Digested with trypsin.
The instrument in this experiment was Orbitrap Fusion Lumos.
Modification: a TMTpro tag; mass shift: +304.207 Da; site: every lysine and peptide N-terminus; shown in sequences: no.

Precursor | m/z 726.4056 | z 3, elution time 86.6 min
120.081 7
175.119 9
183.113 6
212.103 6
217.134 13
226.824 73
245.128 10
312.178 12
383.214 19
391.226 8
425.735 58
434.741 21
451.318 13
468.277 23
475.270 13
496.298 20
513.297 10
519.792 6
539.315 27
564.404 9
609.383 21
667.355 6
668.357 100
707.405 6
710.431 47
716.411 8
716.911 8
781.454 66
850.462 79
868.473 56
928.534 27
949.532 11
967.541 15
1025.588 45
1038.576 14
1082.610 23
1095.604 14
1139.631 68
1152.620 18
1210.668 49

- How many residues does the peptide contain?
  18 amino acid residues.

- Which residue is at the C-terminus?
  The residue is arginine (R).

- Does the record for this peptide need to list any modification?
  No modification to report.

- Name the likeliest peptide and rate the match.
  YAELSVAGGPFATLLAHR, very high, 99%

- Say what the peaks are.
  175.12 -> y1, 312.18 -> y2, 383.21 -> y3, 496.30 -> y4, 609.38 -> y5, 710.43 -> y6, 928.53 -> y8, 1025.59 -> y9, 513.30 -> y9^2, 1082.61 -> y10, 1139.63 -> y11, 1210.67 -> y12, 468.28 -> b1, 539.32 -> b2, 668.36 -> b3, 868.47 -> b5, 967.54 -> b6, 1038.58 -> b7, 1095.60 -> b8, 1152.62 -> b9, 850.46 -> b5-18, 949.53 -> b6-18, 212.10 -> internal-GGP, 217.13 -> internal-PF-28, 245.13 -> internal-PF, 120.08 -> immonium F